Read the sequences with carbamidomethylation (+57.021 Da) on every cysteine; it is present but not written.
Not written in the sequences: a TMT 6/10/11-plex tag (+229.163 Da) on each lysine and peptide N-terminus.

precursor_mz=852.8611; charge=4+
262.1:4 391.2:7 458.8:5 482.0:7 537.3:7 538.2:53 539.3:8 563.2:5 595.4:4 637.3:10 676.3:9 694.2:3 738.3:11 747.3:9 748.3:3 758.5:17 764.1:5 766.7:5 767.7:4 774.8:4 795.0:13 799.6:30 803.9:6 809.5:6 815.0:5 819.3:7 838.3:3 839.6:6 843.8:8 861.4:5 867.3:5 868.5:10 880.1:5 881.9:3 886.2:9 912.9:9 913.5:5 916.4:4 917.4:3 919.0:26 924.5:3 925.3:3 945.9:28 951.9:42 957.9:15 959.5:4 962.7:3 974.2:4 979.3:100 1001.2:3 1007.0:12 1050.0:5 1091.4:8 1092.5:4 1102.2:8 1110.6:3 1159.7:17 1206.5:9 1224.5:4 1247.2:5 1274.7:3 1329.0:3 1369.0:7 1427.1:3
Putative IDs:
  YGLLANTEDPT[Phospho]EMASLDS[Phospho]DEETVFESR | 55%
  YGLLANTEDPTEMAS[Phospho]LDS[Phospho]DEETVFESR | 30%
  YGLLANTEDPT[Phospho]EMAS[Phospho]LDSDEETVFESR | 5%
Localization is not certain.
Source protein: Protein FAM174C (FAM174C, Q9BVV8) | Residues: 103-129 | Taxon: Homo sapiens | Precursor neutral mass: 3407.415 Da
What each peak is (top candidate):
  262.1 y2
  391.2 y3
  538.2 y4
  539.3 y4 isotope
  563.2 b3
  637.3 y5
  676.3 b4
  738.3 y6
  747.3 b5
  758.5 b12-H3PO4^2+
  861.4 b6
  867.3 y7
  951.9 b15^2+
  959.5 b16-H3PO4^2+
  979.3 y8-NH3
  1091.4 b8
  1092.5 b8 isotope
  1110.6 y19-H3PO4^2+
  1159.7 y19^2+
  1206.5 b9
  1274.7 y21^2+
  1427.1 b23-H2O^2+

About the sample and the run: The sample originates from Homo sapiens. Sample conditions: strain: HEK293T; material: cells; extract: phosphopeptide enrichment (Fe-NTA); fraction: 3. Cleavage enzyme: trypsin. The instrument in this experiment was Orbitrap Fusion Lumos; ions were fragmented by CID. Low-resolution MS/MS; allow 0.5 m/z on fragment masses.